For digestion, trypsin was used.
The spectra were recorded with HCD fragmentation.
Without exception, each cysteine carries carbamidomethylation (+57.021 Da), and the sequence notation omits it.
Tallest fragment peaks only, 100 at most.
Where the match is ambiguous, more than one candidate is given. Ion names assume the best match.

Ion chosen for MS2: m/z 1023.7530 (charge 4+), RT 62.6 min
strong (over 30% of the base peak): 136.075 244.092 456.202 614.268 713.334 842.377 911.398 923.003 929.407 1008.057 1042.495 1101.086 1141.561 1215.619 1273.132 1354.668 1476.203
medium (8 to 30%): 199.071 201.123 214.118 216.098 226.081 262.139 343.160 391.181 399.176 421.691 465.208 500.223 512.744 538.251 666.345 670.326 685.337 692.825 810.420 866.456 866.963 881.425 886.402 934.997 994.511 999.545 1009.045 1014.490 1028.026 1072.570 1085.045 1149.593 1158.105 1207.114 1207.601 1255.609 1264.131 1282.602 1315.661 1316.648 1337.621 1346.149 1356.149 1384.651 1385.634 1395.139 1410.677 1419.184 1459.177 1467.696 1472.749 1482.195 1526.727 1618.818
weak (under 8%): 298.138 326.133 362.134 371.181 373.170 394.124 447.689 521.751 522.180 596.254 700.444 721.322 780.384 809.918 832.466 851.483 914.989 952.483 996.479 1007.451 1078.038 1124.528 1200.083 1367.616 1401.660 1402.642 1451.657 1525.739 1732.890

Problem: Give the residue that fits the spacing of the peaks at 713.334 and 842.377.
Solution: A gap of 129.043 fits glutamate (E), residue mass 129.043.

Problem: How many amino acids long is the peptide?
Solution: 35 amino acid residues.

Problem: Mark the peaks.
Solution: [(911.398, "b8-H2O"), (713.334, "b6"), (929.407, "b8"), (842.377, "b7"), (1273.132, "y22 2+"), (923.003, "y15 2+"), (1354.668, "y23 2+"), (1042.495, "b9"), (136.075, "Imm-Y"), (456.202, "b8-H2O 2+"), (1141.561, "b10"), (1215.619, "y21 2+"), (614.268, "b5"), (244.092, "internal-NE"), (1008.057, "y17 2+"), (1476.203, "y25 2+"), (1101.086, "y19 2+"), (1467.696, "y25-NH3 2+"), (1158.105, "y20 2+"), (512.744, "b9-H2O 2+"), (538.251, "y4"), (226.081, "internal-NE-H2O"), (1410.677, "y24-NH3 2+"), (500.223, "b4"), (399.176, "b3"), (216.098, "internal-TN"), (1346.149, "y23-NH3 2+"), (881.425, "y7"), (866.963, "y14 2+ iso1"), (1384.651, "b12"), (1315.661, "y11"), (1207.114, "y21-NH3 2+"), (692.825, "b12 2+"), (262.139, "y2"), (1264.131, "y22-H2O 2+"), (1255.609, "b11"), (666.345, "y5"), (1419.184, "y24 2+"), (421.691, "b7 2+"), (343.160, "internal-NVE"), (465.208, "b8 2+"), (866.456, "y14 2+"), (391.181, "y3"), (1149.593, "y20-NH3 2+"), (1014.490, "a9"), (685.337, "a6"), (994.511, "y8"), (1072.570, "y18 2+"), (999.545, "y17-NH3 2+"), (214.118, "internal-NV"), (1618.818, "y13"), (201.123, "internal-SL"), (810.420, "y13 2+ iso1"), (373.170, "y3-H2O"), (1124.528, "b10-NH3"), (596.254, "b5-H2O"), (371.181, "a3"), (521.751, "b9 2+"), (809.918, "y13 2+"), (394.124, "internal-YDD"), (522.180, "internal-NEYD"), (1367.616, "b12-NH3"), (1525.739, "y26 2+"), (780.384, "y6")]

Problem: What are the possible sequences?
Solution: (+43.01)-FAHTNVESLVNEYDDNGEGIILFRPSHLTNKFEDK [99%]

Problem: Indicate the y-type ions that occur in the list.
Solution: y2, y3, y4, y5, y6, y7, y8, y11, y13, y14, y15, y17, y18, y19, y20, y21, y22, y23, y24, y25 and y26.

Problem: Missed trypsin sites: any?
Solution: Uncut after K31; total 1.

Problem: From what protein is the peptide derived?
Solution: Protein disulfide-isomerase A3 (PDIA3, P30101), residues 184 to 218.